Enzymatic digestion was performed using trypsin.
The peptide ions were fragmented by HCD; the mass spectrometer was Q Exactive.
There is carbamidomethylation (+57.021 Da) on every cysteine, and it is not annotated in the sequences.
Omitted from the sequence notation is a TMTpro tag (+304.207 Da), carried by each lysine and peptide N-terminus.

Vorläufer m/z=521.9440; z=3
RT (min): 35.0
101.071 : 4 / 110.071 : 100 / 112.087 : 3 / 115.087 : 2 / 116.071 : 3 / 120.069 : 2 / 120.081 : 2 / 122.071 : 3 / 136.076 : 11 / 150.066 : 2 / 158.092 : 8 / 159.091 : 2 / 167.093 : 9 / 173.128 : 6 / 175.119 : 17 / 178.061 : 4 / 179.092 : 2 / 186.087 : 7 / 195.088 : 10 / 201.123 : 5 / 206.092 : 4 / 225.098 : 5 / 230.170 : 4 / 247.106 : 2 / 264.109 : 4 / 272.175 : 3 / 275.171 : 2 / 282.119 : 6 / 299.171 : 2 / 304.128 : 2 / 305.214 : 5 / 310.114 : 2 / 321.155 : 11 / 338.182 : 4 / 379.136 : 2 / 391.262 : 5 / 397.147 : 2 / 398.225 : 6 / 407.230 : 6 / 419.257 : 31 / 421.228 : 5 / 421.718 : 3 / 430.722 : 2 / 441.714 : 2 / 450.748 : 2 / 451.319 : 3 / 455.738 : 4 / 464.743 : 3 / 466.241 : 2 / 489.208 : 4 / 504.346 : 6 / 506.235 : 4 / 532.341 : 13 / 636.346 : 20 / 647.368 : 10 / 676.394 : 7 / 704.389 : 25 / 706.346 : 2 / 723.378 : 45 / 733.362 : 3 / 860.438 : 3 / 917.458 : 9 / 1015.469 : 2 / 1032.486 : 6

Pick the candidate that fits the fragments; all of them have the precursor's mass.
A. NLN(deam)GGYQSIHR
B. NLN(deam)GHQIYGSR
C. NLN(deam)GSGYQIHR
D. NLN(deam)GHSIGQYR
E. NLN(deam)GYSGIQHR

D

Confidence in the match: 99%
Fragment ions: Q immonium 101.071 | H immonium 110.071 | R-NH3 immonium 112.087 | Y immonium 136.076 | y(1)-NH3 158.092 | internal GH-CO 167.093 | internal SI-CO 173.128 | y(1) 175.119 | internal GQ 186.087 | internal GH 195.088 | internal SI 201.123 | internal HS 225.098 | internal GHS-H2O 264.109 | internal GHS 282.119 | internal IGQ 299.171 | tag ion 305.214 | internal N(deam)GH 310.114 | y(2)-NH3 321.155 | y(2) 338.182 | a(1) 391.262 | internal N(deam)GHS 397.147 | b(1) 419.257 | b(5) 2+ 421.228 | y(7)-H2O 2+ 421.718 | y(7) 2+ 430.722 | b(6)-H2O 2+ 455.738 | b(6) 2+ 464.743 | y(3) 466.241 | a(2) 504.346 | y(4)-NH3 506.235 | b(2) 532.341 | y(5) 636.346 | b(3) 647.368 | a(4) 676.394 | b(4) 704.389 | y(6)-NH3 706.346 | y(6) 723.378 | y(7) 860.438 | y(8) 917.458 | y(9) 1032.486